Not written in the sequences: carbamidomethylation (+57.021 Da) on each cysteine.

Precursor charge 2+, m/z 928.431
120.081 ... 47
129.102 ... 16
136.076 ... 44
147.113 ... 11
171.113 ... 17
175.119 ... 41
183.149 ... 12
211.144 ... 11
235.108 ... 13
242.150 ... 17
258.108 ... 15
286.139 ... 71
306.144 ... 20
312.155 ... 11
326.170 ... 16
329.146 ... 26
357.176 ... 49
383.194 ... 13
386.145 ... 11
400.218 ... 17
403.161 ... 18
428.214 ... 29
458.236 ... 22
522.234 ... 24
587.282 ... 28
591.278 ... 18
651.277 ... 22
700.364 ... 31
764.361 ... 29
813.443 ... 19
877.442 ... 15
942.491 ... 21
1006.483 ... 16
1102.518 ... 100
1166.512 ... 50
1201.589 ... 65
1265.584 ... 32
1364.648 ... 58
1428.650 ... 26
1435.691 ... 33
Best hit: ADVAAYVCEILEAM(ox)ER (98%)
Theoretical neutral mass: 1854.8492 Da
Backbone bonds with an ion: 11 of 15
Measured neutral mass: 1854.847 Da
Stretches of unproven order: A1-V3, A13-E15
Labelled peaks: 1102.518 = y9-CH4SO | 286.139 = b3 | 1201.589 = y10-CH4SO | 1364.648 = y11-CH4SO | 1166.512 = y9 | 357.176 = b4 | 136.076 = imm(Y) | 175.119 = y1 | 1435.691 = y12-CH4SO | 1265.584 = y10 | 700.364 = y6-CH4SO | 428.214 = b5 | 764.361 = y6 | 587.282 = y5-CH4SO | 1428.650 = y11 | 522.234 = y4 | 651.277 = y5 | 458.236 = y4-CH4SO | 942.491 = y8-CH4SO | 306.144 = internal-AAY | 813.443 = y7-CH4SO | 591.278 = b6 | 242.150 = internal-VAA | 400.218 = a5 | 171.113 = internal-VA | 1006.483 = y8 | 877.442 = y7 | 235.108 = internal-AY

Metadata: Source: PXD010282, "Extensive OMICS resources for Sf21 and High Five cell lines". The study covers Spodoptera frugiperda and Trichoplusia ni. Experimental condition: strain: Sf21; material: cells; extract: tryptic peptides, high pH reversed-phase prefractionated; method: MaxQuant Andromeda peak list, HCD FTMS. The digestion used trypsin. Fragment m/z values are singly charged equivalents where a charge could be assigned, and as recorded otherwise.